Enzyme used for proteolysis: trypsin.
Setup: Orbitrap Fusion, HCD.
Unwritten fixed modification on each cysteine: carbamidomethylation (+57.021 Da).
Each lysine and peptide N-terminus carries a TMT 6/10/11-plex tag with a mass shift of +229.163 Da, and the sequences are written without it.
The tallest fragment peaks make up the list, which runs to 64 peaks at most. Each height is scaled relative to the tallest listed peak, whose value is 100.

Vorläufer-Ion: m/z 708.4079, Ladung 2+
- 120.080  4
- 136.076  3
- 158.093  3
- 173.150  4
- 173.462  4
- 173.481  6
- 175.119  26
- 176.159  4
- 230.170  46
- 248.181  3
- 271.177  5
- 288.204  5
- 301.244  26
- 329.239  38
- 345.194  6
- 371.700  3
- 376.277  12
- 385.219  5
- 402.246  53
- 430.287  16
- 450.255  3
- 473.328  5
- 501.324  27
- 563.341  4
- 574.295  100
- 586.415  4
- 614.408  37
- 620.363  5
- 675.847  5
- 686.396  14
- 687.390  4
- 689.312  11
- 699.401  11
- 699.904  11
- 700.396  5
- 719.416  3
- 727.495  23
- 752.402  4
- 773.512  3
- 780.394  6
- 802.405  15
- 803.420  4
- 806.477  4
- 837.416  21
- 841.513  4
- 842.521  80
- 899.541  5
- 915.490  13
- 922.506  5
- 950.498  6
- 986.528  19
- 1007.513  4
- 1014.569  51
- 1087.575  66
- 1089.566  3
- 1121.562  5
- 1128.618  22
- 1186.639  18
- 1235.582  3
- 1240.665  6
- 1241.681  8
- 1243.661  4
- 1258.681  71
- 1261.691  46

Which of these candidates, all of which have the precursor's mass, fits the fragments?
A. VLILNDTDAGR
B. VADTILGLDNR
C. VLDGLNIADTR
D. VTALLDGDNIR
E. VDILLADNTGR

Answer: D
A count of matched b and y ions gives 4 for A, 8 for B, 5 for C, 17 for D and 4 for E.

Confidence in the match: 99%
Fragment annotation: 574.295 (y5), 842.521 (b6), 1087.575 (y10), 402.246 (y3), 1014.569 (b8), 230.170 (whole tag), 329.239 (b1), 614.408 (b4), 501.324 (b3), 301.244 (a1), 175.119 (y1), 727.495 (b5), 1128.618 (b9), 986.528 (y9), 430.287 (b2), 802.405 (y7), 915.490 (y8), 699.904 (p-H2O++ isotope), 699.401 (p-H2O++), 288.204 (y2), 473.328 (a3), 385.219 (y3-NH3), 899.541 (b7), 271.177 (y2-NH3), 586.415 (a4), 158.093 (y1-NH3)